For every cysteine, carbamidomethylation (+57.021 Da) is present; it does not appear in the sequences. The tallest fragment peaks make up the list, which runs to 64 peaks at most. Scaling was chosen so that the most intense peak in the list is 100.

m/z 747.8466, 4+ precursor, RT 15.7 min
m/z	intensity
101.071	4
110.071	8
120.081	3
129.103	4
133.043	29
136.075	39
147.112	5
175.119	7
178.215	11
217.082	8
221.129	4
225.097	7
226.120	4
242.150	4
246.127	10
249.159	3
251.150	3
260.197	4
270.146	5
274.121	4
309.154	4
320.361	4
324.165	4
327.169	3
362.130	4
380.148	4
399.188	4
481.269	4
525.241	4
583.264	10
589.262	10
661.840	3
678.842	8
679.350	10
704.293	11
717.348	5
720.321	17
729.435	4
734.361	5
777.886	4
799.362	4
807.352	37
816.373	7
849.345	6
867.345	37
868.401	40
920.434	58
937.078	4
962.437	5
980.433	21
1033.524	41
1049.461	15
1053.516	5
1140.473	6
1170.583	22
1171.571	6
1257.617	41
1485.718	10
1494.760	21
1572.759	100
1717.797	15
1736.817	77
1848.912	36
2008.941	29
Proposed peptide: YPQTFDDICLYSEVSHLLSHCTFR 0.99
Calculated mass: 2987.3582 Da
Mass error: -0.3 ppm
Intensity explained: 75%
Bond coverage: 15 of 23
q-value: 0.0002
Fragment ions:
101.071	4	immonium Q
110.071	8	immonium H
120.081	3	immonium F
129.103	4	unassigned
133.043	29	immonium C(cam)
136.075	39	immonium Y
147.112	5	unassigned
175.119	7	y1
178.215	11	unassigned
217.082	8	int(SE)
221.129	4	unassigned
225.097	7	int(SH)
226.120	4	int(PQ)
242.150	4	unassigned
246.127	10	int(IC-CO)
249.159	3	unassigned
251.150	3	int(HL)
260.197	4	unassigned
270.146	5	unassigned
274.121	4	int(IC)
309.154	4	unassigned
320.361	4	unassigned
324.165	4	int(VSH)
327.169	3	unassigned
362.130	4	unassigned
380.148	4	unassigned
399.188	4	unassigned
481.269	4	unassigned
525.241	4	unassigned
583.264	10	y4
589.262	10	int(PQTFD)
661.840	3	unassigned
678.842	8	y11++
679.350	10	y11++ iso1
704.293	11	unassigned
717.348	5	unassigned
720.321	17	y5
729.435	4	unassigned
734.361	5	y12-H2O++
777.886	4	y13-H2O++
799.362	4	unassigned
807.352	37	y6
816.373	7	unassigned
849.345	6	b7-H2O
867.345	37	b7
868.401	40	y14++
920.434	58	y7
937.078	4	unassigned
962.437	5	b8-H2O
980.433	21	b8
1033.524	41	y8
1049.461	15	unassigned
1053.516	5	unassigned
1140.473	6	b9
1170.583	22	y9
1171.571	6	unassigned
1257.617	41	y10
1485.718	10	y12
1494.760	21	unassigned
1572.759	100	y13
1717.797	15	y14-H2O
1736.817	77	unassigned
1848.912	36	y15
2008.941	29	y16

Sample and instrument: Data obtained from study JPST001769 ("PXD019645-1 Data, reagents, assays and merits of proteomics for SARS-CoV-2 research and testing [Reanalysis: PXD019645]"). Enzymatic digestion was performed using trypsin. For these measurements the instrument was Orbitrap Fusion Lumos.